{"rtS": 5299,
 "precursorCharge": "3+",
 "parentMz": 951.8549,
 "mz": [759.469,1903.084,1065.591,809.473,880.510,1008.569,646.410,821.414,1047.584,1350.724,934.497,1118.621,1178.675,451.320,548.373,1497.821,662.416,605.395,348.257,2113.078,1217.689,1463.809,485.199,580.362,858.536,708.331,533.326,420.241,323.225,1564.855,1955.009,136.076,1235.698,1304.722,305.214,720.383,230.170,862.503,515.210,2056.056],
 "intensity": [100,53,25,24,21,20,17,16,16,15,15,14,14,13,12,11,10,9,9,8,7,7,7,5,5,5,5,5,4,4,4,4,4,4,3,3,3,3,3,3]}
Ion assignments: {"immonium Y": 136.08, "intact tag": 305.21, "b_1": 420.24, "y_1": 451.32, "b_2": 533.33, "y_2": 548.37, "y_3": 605.40, "b_3": 646.41, "y_4": 662.42, "y_5": 759.47, "b_4": 809.47, "y_6": 858.54, "b_5-H2O": 862.50, "b_5": 880.51, "b_6": 1008.57, "b_7-H2O": 1047.58, "b_7": 1065.59, "b_8": 1178.68, "b_9-H2O": 1217.69, "b_9": 1235.70, "b_10": 1350.72, "b_11": 1463.81, "b_12": 1564.86}
Rank 1: (+304.21)-DLLYAQGLGDITDTNTVPGGPK(+304.21)
ID confidence: very high, 99%
Next best: none
Precursor error: +0.4 ppm; Bond coverage: 18 of 21; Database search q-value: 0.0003; Protein match: Kinesin-like protein KIF1A (Kif1a, F1M4A4); Residues: 381-402; Species: Rattus norvegicus; Observed mass: 2852.543 Da; Stretches of unproven order: D13-T16

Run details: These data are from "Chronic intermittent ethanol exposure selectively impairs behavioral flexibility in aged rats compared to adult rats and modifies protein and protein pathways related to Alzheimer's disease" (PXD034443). Sample organism: Rattus norvegicus. Experimental condition: material: hippocampus; time: aged (70 weeks old at start); tmt mix: ethanol gavage and water gavage rats; fraction: 2. Digestion: trypsin. Instrument = Q Exactive HF.